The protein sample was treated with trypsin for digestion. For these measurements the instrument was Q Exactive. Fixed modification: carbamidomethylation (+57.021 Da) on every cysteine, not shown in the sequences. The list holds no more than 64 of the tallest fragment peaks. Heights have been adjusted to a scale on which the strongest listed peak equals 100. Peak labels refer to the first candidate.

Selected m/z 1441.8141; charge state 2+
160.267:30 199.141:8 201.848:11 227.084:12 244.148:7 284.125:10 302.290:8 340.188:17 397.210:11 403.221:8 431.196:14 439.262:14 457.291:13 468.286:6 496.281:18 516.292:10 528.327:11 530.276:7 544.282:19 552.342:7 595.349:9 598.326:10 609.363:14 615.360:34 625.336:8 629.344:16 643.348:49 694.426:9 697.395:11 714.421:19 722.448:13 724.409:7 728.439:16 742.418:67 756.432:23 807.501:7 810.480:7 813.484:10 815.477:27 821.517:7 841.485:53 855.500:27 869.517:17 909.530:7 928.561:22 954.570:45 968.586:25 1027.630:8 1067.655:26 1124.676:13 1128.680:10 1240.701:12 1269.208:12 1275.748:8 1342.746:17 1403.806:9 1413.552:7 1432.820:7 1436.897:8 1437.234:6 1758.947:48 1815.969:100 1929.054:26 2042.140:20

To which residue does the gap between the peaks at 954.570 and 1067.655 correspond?
The gap is 113.085, which matches leucine or isoleucine (L/I), residue mass 113.084.

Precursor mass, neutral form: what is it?
Take the m/z, subtract 1.00728, multiply what remains by 2, and you get 2881.614 Da.

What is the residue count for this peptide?
Length: 27 residues.

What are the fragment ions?
457.291 = y4, 528.327 = y5, 615.360 = y6, 728.439 = y7, 815.477 = y8, 928.561 = y9, 1027.630 = y10, 1128.680 = y11, 1275.748 = y12, 1403.806 = y13, 1758.947 = y16, 1815.969 = y17, 1929.054 = y18, 2042.140 = y19, 1240.701 = y23++, 1269.208 = y24++, 1342.746 = y25++, 742.418 = b7, 841.485 = b8, 954.570 = b9, 1067.655 = b10, 1124.676 = b11, 724.409 = b7-H2O, 714.421 = a7, 284.125 = internal GPE, 340.188 = internal PEL, 397.210 = internal GPEL, 431.196 = internal FGPE, 552.342 = internal PELVL

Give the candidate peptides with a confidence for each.
VVFGPELVLLGPEEQFTVLSLSAGRPK - 99%

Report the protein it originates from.
Major vault protein (MVP, Q3SYU9), residues 480 to 506.

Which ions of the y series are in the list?
y4, y5, y6, y7, y8, y9, y10, y11, y12, y13, y16, y17, y18, y19, y23, y24 and y25.

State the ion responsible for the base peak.
The peak at m/z 1815.969 belongs to y17, i.e. the last 17 residues (GPEEQFTVLSLSAGRPK), charge 1+.

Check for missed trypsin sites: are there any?
None present.